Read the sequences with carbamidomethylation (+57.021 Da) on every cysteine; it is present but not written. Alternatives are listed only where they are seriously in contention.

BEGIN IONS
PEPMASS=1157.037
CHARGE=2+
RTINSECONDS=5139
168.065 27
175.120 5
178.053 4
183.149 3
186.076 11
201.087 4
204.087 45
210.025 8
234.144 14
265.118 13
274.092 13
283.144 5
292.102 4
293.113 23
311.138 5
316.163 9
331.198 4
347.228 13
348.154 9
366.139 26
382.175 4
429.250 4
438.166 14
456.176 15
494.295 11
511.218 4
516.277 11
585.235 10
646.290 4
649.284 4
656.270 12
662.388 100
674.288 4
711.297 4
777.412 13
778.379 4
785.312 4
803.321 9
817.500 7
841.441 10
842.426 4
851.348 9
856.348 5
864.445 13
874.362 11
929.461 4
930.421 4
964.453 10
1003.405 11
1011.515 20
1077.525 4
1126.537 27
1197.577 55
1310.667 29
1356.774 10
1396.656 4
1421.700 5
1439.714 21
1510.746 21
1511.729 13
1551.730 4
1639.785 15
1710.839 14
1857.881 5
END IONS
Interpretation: EYYFAEAQ[Deamidated]IADFSDPAFISK
Posterior probability: 99%
Chemical formula: C109H149N21O35; Monoisotopic mass: 2312.0525 Da; Intensity explained: 69%; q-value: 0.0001; Protein match: Heparin cofactor 2 (SERPIND1, P05546); Protein positions: 242-261; Organism: Homo sapiens; Observed mass: 2312.059 Da
Identified fragments: {"234.144": "y2", "347.228": "y3", "494.295": "y4", "662.388": "y6", "777.412": "y7", "864.445": "y8", "1011.515": "y9", "1126.537": "y10", "1197.577": "y11", "1310.667": "y12", "1439.714": "y13", "1510.746": "y14", "1639.785": "y15", "1710.839": "y16", "1857.881": "y17", "929.461": "y17^2", "293.113": "b2", "456.176": "b3", "674.288": "b5", "803.321": "b6", "874.362": "b7", "1003.405": "b8", "1421.700": "y13-H2O", "438.166": "b3-H2O", "585.235": "b4-H2O", "656.270": "b5-H2O", "785.312": "b6-H2O", "856.348": "b7-H2O", "265.118": "a2", "646.290": "a5", "201.087": "internal AE", "283.144": "internal YF-CO", "311.138": "internal YF", "316.163": "internal PAF", "348.154": "internal FAE", "382.175": "internal YFA", "429.250": "internal PAFI", "511.218": "internal YFAE"}

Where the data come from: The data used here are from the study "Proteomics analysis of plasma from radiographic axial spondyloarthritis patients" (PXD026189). This one is from Homo sapiens. The sample: material: depleted plasma; treatment: adalimumab; clinical group: axial spondyloarthritis, non-responder. enzyme=trypsin. These spectra were measured on Q Exactive HF.